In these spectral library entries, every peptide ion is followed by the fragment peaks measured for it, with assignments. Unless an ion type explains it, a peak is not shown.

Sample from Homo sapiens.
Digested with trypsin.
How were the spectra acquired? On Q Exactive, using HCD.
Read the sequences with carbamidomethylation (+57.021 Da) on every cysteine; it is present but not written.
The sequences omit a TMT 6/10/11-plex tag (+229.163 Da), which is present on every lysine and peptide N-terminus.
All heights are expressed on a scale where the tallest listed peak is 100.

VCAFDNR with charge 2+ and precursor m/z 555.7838
120.0812;9 <immonium F>
158.0928;3 <y1-NH3>
175.1194;18 <y1>
230.1708;100 <tag ion>
272.1359;16 <y2-NH3>
289.1627;43 <y2>
301.2450;10 <a1>
329.2398;17 <b1>
489.2705;10 <b2>
532.3109;6 <a3>
560.3076;8 <b3>
822.3996;21 <b5>
Match confidence: 98%

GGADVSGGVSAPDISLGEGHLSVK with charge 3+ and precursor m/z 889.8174
110.0716;41 <immonium H>
195.0884;12 <int. GH>
213.0872;43 <int. PD>
230.1705;89 <tag ion>
376.2762;59 <y1>
413.2032;12 <int. PDIS>
475.3446;27 <y2>
530.2776;73 <b4>
562.3768;100 <y3>
628.3641;12 <y10++>
629.3455;35 <b5>
675.4603;59 <y4>
716.3766;29 <b6>
773.3992;18 <b7>
790.9465;13 <y13++>
830.4212;85 <b8>
869.5424;29 <y6>
901.4910;18 <a9>
929.4898;44 <b9>
998.5135;22 <b10-H2O>
1016.5229;44 <b10>
1055.6071;42 <y8>
1059.5677;11 <a11>
1069.5482;22 <b11-H2O>
1087.5599;54 <b11>
1168.6897;13 <y9>
1255.7122;26 <y10>
1299.6371;22 <b13>
1580.8804;11 <y13>
Match confidence: 99%

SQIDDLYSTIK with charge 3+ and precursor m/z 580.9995
136.0759;81 <immonium Y>
230.1705;32 <tag ion>
317.2017;4 <b1>
376.2762;78 <y1>
445.2611;19 <b2>
489.3606;43 <y2>
558.3478;9 <b3>
590.4085;16 <y3>
673.3723;16 <b4>
677.4404;28 <y4>
760.4058;5 <a5>
788.3997;100 <b5>
840.5018;5 <y5>
901.4836;29 <b6>
Match confidence: 99%

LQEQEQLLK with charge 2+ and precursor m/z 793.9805
101.0714;5 <immonium Q>
230.1701;100 <tag ion>
315.2592;14 <a1>
343.2538;23 <b1>
376.2757;57 <y1>
471.3123;16 <b2>
489.3600;19 <y2>
572.3618;7 <a3>
600.3584;14 <b3>
602.4447;11 <y3>
728.4105;10 <b4>
730.5057;7 <y4>
784.9723;6 <parent-H2O++>
785.4688;9 <parent-NH3++>
829.4568;5 <a5>
857.4557;12 <b5>
957.5163;5 <a6>
985.5164;22 <b6>
987.6075;7 <y6>
1098.6019;18 <b7>
1116.6390;7 <y7>
1211.6869;10 <b8>
1227.6721;5 <y8-NH3>
1244.7050;9 <y8>
Match confidence: 99%